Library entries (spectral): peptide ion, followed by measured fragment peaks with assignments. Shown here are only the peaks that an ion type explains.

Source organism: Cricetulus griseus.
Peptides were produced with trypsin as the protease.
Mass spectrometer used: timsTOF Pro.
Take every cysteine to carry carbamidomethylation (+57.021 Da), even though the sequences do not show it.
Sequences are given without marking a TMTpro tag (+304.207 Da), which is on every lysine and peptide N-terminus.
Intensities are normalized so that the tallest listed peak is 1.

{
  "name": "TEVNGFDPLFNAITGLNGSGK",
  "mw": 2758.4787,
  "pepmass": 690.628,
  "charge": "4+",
  "peak_mz": [120.082, 333.157, 406.267, 451.321, 472.258, 508.340, 535.302, 543.290, 595.373, 606.374, 634.371, 652.397, 748.419, 766.435, 787.441, 805.437, 1049.523, 1067.526],
  "rel": [1.00, 0.10, 0.05, 0.12, 0.05, 0.19, 0.40, 0.12, 0.17, 0.07, 0.36, 0.12, 0.36, 0.15, 0.04, 0.31, 0.13, 0.19],
  "ann": ["F immonium", "internal-FNA", "b1", "y1", "internal-PLFN", "y2", "b2", "internal-PLFNA", "y3", "a3", "b3", "y4", "b4", "y5", "b5-H2O", "b5", "b7-H2O", "b7"]
}
ID confidence: secure, 99%

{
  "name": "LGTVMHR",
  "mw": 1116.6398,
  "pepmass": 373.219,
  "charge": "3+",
  "peak_mz": [110.072, 158.093, 175.120, 295.153, 305.212, 312.181, 390.305, 418.299, 443.218, 475.318, 542.285],
  "rel": [1.00, 0.06, 0.06, 0.02, 0.05, 0.02, 0.03, 0.05, 0.03, 0.04, 0.01],
  "ann": ["H immonium", "y1-NH3", "y1", "y2-NH3", "whole tag", "y2", "a1", "b1", "y3", "b2", "y4"]
}
ID confidence: secure, 99%

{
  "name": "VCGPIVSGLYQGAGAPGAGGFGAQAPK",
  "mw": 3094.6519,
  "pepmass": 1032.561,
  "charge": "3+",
  "peak_mz": [120.082, 136.076, 155.082, 283.138, 404.284, 487.229, 548.371, 564.315, 619.407, 621.332, 730.436, 745.409, 747.467, 818.500, 831.473, 875.520, 930.538, 999.575, 1017.567, 1022.605, 1026.552, 1056.580, 1074.590, 1136.642, 1187.687, 1344.741, 1350.759, 1361.746, 1432.775, 1478.794, 1535.811, 1908.987],
  "rel": [0.09, 0.34, 0.10, 0.03, 0.04, 0.03, 0.37, 0.03, 0.07, 0.07, 0.03, 0.02, 0.07, 0.04, 0.08, 0.08, 0.32, 0.04, 0.06, 0.03, 0.04, 0.06, 0.04, 0.04, 0.22, 0.04, 0.13, 1.00, 0.08, 0.04, 0.18, 0.02],
  "ann": ["F immonium", "Y immonium", "internal-GP", "internal-GAPG", "b1", "internal-PGAGGF", "y2", "b2", "y3", "b3", "y4-NH3", "y14++", "y4", "y5", "b5", "y6", "b6", "b7-H2O", "b7", "y7", "precursor-H2O+++", "b8-H2O", "b8", "y9", "b9", "y12-NH3", "b10", "y12", "y13", "b11", "b12", "y18"]
}
ID confidence: secure, 99%

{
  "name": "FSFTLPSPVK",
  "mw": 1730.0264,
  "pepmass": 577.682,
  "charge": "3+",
  "peak_mz": [120.080, 424.286, 451.316, 452.285, 521.300, 539.313, 550.385, 647.435, 658.385, 668.373, 686.380, 734.480, 759.432, 769.413, 787.433, 831.530, 872.520, 900.504],
  "rel": [1.00, 0.05, 0.58, 0.08, 0.10, 0.59, 0.30, 0.44, 0.14, 0.06, 0.49, 0.13, 0.16, 0.19, 0.39, 0.09, 0.06, 0.03],
  "ann": ["F immonium", "a1", "y1", "b1", "b2-H2O", "b2", "y2", "y3", "a3", "b3-H2O", "b3", "y4", "a4", "b4-H2O", "b4", "y5", "a5", "b5"]
}
ID confidence: secure, 99%